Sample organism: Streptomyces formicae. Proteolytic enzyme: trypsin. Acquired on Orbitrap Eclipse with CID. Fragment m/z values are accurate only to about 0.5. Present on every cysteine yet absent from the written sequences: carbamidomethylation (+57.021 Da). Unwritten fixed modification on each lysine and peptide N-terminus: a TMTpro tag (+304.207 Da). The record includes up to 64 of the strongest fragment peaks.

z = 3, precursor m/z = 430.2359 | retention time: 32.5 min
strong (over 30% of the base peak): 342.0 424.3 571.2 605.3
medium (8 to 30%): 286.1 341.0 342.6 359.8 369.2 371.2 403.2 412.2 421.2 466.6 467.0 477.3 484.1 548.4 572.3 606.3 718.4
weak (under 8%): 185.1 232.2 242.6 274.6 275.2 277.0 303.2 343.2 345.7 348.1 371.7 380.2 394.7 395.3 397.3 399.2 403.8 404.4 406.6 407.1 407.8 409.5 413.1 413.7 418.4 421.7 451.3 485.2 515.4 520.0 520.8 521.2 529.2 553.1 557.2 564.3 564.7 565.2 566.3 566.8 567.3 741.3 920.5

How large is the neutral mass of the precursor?
The neutral mass is 1287.686 Da, from (m/z − 1.00728) × 3.

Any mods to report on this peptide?
Modifications to report: none.

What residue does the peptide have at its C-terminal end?
Residue: arginine (R).

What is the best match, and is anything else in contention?
TAAGISDHGR (0.99)

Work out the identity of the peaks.
605.3 b4; 571.2 y5; 424.3 parent-H2O+++; 286.1 y5++; 484.1 y4; 369.2 y3; 572.3 y5 13C; 371.2 y7++; 606.3 b4 13C; 548.4 b3; 359.8 b5++; 477.3 b2; 342.6 y6++; 718.4 b5; 403.2 b6++; 232.2 y2; 741.3 y7; 920.5 b7; 485.2 y4 13C; 242.6 y4++

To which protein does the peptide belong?
Phosphodiester glycosidase domain-containing protein (KY5_0768, A0A291Q2S0), residues 335 to 344.

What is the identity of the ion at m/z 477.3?
The identity of the m/z 477.3 peak is b2: the first 2 residues (TA), charge 1+.

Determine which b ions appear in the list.
b2, b3, b4, b5, b6 and b7.

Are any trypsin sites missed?
Zero missed sites.